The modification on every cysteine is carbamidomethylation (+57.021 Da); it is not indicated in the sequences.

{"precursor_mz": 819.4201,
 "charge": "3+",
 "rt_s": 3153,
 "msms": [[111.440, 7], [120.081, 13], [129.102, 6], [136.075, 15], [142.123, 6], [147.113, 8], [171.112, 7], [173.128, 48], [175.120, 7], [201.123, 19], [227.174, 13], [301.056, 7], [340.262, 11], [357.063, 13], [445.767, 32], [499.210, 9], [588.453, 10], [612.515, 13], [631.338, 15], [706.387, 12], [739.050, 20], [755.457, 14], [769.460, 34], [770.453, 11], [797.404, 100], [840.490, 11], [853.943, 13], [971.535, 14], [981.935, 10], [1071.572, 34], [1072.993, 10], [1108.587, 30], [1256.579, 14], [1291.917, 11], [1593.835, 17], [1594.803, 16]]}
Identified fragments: 175.120: y1 +R, 769.460: y7, 840.490: y8 +A, 971.535: y9 +M, 1108.587: y10 +H, 1593.835: y15, 797.404: y15++, 853.943: y16++ +I, 201.123: b2 +SL, 173.128: a2, 171.112: internal LG, 227.174: internal LL, 136.075: Imm-Y
Candidate: SLLTGDYIPGTETHMAPEVVLGR (confidence 90%)
Formula: C108H174N28O35S; Theoretical neutral mass: 2455.2417 Da; Mass error: -1.3 ppm; Intensity explained: 52%; Bond coverage: 8 of 22; Protein match: Mitogen-activated protein kinase kinase kinase 14 (MAP3K14, Q99558); Observed mass: 2455.238 Da; Order taken from the database: S1-L2, L3-Y7, P9-T13, P17-G22

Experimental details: Sample: Homo sapiens. Digestion: trypsin. The peptide ions were fragmented by HCD.